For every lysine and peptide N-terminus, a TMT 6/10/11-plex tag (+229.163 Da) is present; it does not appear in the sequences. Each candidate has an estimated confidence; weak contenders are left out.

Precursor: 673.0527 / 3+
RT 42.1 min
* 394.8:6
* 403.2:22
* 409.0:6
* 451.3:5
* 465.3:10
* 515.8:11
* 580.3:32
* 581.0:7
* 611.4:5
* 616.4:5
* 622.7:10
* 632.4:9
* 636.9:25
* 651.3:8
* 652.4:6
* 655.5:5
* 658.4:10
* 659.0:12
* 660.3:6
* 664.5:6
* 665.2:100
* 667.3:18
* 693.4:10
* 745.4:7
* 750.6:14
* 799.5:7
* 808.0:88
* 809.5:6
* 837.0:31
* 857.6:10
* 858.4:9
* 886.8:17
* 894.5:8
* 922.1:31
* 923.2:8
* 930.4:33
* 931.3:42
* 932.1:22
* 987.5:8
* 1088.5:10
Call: DNKITELLNDVER, probability 99%
Mods: only the fixed ones
Monoisotopic mass: 2016.1257 Da
Bonds covered: 11 of 12
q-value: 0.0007
Observed mass: 2016.136 Da
Peak identities: 403.2 = y3 | 409.0 = b3(2+) | 465.3 = b4(2+) | 515.8 = b5(2+) | 580.3 = b6(2+) | 632.4 = y5 | 636.9 = b7(2+) | 667.3 = precursor-H2O(3+) | 693.4 = b8(2+) | 745.4 = y6 | 750.6 = b9(2+) | 808.0 = b10(2+) | 837.0 = y12(2+) | 857.6 = b11(2+) | 922.1 = b12(2+) | 987.5 = y8 | 1088.5 = y9

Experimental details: The analysed material came from Homo sapiens. Digested with trypsin. Setup: Orbitrap Fusion Lumos, CID. Fragment masses are of low resolution, good to about 0.5 m/z.